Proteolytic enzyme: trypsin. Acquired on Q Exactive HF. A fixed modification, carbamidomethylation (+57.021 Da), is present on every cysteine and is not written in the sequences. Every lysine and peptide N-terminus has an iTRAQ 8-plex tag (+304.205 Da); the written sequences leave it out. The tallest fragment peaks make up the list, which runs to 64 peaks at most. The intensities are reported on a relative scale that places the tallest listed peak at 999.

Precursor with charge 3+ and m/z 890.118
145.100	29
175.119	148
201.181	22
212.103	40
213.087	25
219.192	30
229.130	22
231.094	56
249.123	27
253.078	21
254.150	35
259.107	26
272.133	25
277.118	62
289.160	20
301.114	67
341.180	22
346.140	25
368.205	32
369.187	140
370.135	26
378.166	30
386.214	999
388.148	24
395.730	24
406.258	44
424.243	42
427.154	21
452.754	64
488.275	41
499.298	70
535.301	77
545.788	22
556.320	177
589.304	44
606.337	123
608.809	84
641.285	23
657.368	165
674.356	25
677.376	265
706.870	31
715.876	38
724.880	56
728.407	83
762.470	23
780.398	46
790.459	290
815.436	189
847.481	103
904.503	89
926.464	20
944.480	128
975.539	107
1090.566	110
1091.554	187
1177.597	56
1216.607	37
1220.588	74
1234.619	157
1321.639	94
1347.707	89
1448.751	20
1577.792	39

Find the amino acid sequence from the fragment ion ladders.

The 3+ precursor at m/z 890.118 corresponds to a neutral mass of 2667.332 Da.

Start at 19.018 (water plus a proton) and follow the y series from the C-terminus:
y1 175.119: +156.101 = R
y2 289.160: +114.041 = N
y3 386.214: +97.054 = P
y4 499.298: +113.084 = L/I
y5 556.320: +57.022 = G
y6 657.368: +101.048 = T
y7 728.407: +71.039 = A
y8 815.436: +87.029 = S
y9 944.480: +129.044 = E
y10 1091.554: +147.074 = F
y11 1220.588: +129.034 = E
y12 1321.639: +101.051 = T
Last y ion to whole peptide (MH+): 1346.70 = a gap, not read here

Start at 1.007 (a proton) and follow the b series from the N-terminus:
b1 406.258: +405.251 = T with the terminal +304.21
b2 535.301: +129.043 = E
b3 606.337: +71.036 = A
b4 677.376: +71.039 = A
b5 790.459: +113.083 = L/I
b6 847.481: +57.022 = G
b7 904.503: +57.022 = G
b8 975.539: +71.036 = A
b9 1090.566: +115.027 = D
b10 1177.597: +87.031 = S
b11 1234.619: +57.022 = G
b12 1347.707: +113.088 = L/I
b13 1448.751: +101.044 = T
b14 1577.792: +129.041 = E

So the match is TEAALGGADSGLTEFESATGIPNR, and its mass works out to 2667.329 Da. Note that the steps do not separate L from I.

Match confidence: very strong, 99%
Identified fragments:
y1: 175.119
PN internal: 212.103
EF-CO internal: 249.123
EF-H2O internal: 259.107
y2-NH3: 272.133
EF internal: 277.118
y2: 289.160
GGAD internal: 301.114
y3-H2O: 368.205
y3-NH3: 369.187
TEF internal: 378.166
y3: 386.214
b1: 406.258
y4: 499.298
b2: 535.301
y5: 556.320
b3: 606.337
y6: 657.368
b4: 677.376
y7: 728.407
a5: 762.470
b5: 790.459
y8: 815.436
b6: 847.481
b7: 904.503
y9-H2O: 926.464
y9: 944.480
b8: 975.539
b9: 1090.566
y10: 1091.554
b10: 1177.597
b11-H2O: 1216.607
y11: 1220.588
b11: 1234.619
y12: 1321.639
b12: 1347.707
b13: 1448.751
b14: 1577.792